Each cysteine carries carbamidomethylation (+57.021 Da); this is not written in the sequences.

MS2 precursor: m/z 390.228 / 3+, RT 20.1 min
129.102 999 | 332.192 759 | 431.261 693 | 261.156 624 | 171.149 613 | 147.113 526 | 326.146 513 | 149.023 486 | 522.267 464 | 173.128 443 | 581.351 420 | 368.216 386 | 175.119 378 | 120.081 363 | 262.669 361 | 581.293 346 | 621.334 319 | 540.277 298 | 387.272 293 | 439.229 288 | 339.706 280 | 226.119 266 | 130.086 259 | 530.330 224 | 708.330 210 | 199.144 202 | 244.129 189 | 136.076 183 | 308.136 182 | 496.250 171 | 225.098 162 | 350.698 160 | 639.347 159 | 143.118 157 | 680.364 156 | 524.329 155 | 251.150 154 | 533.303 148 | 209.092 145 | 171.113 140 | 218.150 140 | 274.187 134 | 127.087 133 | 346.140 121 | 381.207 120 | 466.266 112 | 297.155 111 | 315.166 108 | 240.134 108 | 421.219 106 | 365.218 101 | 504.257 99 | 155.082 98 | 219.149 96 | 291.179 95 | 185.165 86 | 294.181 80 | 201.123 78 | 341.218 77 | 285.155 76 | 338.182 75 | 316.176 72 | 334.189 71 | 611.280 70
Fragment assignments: 129.102 is y1-H2O, 130.086 is y1-NH3, 147.113 is y1, 244.129 is y2-NH3, 261.156 is y2, 285.155 is int(VAN), 308.136 is b3-H2O, 315.166 is y3-NH3, 326.146 is b3, 332.192 is y3, 338.182 is int(SHI), 421.219 is b4-H2O, 431.261 is y4, 439.229 is b4, 522.267 is b5-H2O, 530.330 is y5, 540.277 is b5, 621.334 is b6-H2O, 639.347 is b6
Candidate sequences:
1) TSHITVVVANK (almost certain)
Calculated monoisotopic mass: 1167.6612 Da; Share of listed intensity explained: 44%; Bond coverage: 8 of 10; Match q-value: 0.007; Residues the ladder does not order: T1-H3

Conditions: Label-free metaproteomics of stool microbes from healthy volunteers and ulcerative colitis patients, run in parallel with 16S rRNA sequencing, to find proteins differing between the groups. A subset of samples was also enriched with a biotinylated fluorophosphonate probe to profile active serine hydrolases. Conditions of this sample: organism: human gut microbiota; material: fecal microbes (stool). Cleaved with trypsin. Recorded with HCD fragmentation (instrument: Orbitrap Fusion).